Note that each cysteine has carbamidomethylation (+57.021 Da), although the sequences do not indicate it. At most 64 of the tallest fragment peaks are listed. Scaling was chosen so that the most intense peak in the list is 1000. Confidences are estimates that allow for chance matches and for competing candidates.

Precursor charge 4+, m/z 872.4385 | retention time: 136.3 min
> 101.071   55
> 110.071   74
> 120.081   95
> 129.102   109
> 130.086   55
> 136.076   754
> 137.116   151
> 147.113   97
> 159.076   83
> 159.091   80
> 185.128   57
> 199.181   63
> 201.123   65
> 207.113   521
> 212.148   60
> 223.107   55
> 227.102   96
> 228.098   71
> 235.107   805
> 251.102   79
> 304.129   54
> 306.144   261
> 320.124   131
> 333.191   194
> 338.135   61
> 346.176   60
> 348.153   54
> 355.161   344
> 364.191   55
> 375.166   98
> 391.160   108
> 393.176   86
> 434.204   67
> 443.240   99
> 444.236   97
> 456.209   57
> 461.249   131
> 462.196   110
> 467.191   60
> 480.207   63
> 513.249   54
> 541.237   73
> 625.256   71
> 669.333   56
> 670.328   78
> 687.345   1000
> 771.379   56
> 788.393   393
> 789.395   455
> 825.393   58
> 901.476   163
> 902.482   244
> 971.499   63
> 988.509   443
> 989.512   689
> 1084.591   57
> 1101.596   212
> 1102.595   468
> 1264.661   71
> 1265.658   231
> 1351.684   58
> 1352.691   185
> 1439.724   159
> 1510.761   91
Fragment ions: 101.071: imm Q | 129.102: y1-H2O | 130.086: y1-NH3 | 136.076: imm Y | 147.113: y1 | 159.091: imm W | 223.107: y3-NH3++ | 364.191: int SYL | 670.328: y5-H2O | 771.379: y6-H2O | 789.395: y6 | 902.482: y7 | 971.499: y8-H2O | 989.512: y8 | 1084.591: y9-H2O | 1102.595: y9 | 1265.658: y10 | 1352.691: y11 | 1439.724: y12 | 1510.761: y13
Likeliest peptide: AKAGVETTTPSKQSNNKYAASSYLSLTPEQ[Deamidated]WK 85%; or other 15%
Modifications: deamidation on Q30; Molecular formula: C153H240N40O53; Cleavages seen: 9 of 31; Observed mass: 3485.725 Da

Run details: The sample was sourced from Homo sapiens. Experimental condition: material: breast tumour tissue (FFPE) spiked with super-SILAC mix. These are HCD spectra.